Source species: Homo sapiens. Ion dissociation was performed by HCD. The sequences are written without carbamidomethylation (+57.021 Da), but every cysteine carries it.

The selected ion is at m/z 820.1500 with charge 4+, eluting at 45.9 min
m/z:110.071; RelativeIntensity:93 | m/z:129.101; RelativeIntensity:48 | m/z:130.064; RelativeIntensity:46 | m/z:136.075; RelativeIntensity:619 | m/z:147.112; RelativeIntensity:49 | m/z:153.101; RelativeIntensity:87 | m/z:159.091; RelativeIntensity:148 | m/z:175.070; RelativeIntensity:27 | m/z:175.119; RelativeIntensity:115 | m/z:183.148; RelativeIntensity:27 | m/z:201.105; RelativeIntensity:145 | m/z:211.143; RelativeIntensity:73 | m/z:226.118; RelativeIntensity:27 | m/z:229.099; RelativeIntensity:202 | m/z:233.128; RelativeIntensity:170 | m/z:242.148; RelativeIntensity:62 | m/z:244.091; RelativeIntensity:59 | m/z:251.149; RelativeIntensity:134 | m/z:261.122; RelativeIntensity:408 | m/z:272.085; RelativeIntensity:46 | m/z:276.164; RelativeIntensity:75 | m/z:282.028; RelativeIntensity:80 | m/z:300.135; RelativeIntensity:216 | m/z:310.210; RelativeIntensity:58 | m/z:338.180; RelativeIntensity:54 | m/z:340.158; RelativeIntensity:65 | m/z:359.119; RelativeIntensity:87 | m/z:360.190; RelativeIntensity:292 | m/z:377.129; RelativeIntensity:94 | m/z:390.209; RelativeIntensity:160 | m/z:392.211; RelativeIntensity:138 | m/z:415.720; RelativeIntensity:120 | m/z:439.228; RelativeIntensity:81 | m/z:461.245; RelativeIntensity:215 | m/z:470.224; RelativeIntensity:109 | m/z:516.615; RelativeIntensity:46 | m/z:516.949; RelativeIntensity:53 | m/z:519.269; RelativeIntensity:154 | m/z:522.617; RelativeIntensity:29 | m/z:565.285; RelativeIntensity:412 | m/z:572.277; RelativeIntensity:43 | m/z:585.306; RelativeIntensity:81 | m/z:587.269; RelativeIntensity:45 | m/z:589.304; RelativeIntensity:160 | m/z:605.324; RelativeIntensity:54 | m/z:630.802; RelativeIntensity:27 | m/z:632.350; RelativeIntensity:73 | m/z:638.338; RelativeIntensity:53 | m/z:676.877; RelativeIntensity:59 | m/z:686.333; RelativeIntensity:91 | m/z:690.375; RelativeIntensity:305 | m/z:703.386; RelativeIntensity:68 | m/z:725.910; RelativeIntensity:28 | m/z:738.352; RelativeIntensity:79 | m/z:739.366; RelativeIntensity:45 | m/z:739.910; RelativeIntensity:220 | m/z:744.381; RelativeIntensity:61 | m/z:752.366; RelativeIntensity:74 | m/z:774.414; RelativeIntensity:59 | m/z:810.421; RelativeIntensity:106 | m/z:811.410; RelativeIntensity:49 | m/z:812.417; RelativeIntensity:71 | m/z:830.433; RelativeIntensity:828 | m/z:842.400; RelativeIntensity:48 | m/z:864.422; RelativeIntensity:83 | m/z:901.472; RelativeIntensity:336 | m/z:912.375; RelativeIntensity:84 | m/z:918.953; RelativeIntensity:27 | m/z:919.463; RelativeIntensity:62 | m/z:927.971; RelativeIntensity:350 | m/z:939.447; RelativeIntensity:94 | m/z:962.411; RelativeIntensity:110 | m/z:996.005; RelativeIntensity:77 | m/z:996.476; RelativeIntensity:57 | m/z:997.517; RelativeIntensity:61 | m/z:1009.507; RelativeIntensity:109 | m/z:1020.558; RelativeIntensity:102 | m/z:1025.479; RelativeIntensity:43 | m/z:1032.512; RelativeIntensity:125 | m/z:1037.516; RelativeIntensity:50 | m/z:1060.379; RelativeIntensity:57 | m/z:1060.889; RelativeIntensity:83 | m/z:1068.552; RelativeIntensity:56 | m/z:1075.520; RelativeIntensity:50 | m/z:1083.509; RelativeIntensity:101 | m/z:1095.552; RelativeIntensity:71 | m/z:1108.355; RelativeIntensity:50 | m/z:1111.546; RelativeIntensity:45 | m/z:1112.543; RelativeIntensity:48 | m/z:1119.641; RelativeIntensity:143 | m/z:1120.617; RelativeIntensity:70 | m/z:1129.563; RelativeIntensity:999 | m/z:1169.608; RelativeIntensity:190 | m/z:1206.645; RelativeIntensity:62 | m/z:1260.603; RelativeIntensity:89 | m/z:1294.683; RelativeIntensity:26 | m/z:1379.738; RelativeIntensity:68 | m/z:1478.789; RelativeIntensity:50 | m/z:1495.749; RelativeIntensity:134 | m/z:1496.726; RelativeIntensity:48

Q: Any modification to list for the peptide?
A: No, none.

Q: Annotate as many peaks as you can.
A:
147.112 y1 +K
392.211 y4 +SAS
605.324 y6 +NV
830.433 y8 +PQ
415.720 y8++
901.472 y9 +A
1032.512 y10 +M
1129.563 y11 +P
565.285 y11++
1260.603 y12 +M
630.802 y12++
261.122 b2 +PY
360.190 b3 +V
744.381 b6 +PMR
997.517 b9 +PGV
1068.552 b10 +A
1169.608 b11 +T
585.306 b11++
1379.738 b13 +PL
690.375 b13++
739.910 b14++ +V
927.971 b18++
1009.507 b19++ +Y
129.101 y1-H2O
812.417 y8-H2O
1111.546 y11-H2O
1112.543 y11-NH3
439.228 b4-H2O
774.414 b15-H2O++
919.463 b18-NH3++
233.128 a2
175.070 int(SS)
183.148 int(PL-CO)
201.105 int(PM-CO)
211.143 int(PL)
226.118 int(PQ)
229.099 int(PM)
300.135 int(PMA)
310.210 int(PLV)
340.158 int(PQN)
377.129 int(SSSD)
638.338 int(PMRPGV)
136.075 Imm-Y

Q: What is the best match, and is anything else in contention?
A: PYVPMRPGVATPLVSSSDYMPMAPQNVSASK
ID confidence: 90%

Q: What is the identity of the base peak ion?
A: What appears at m/z 1129.563 is y11, namely the last 11 residues (PMAPQNVSASK), charge 1+.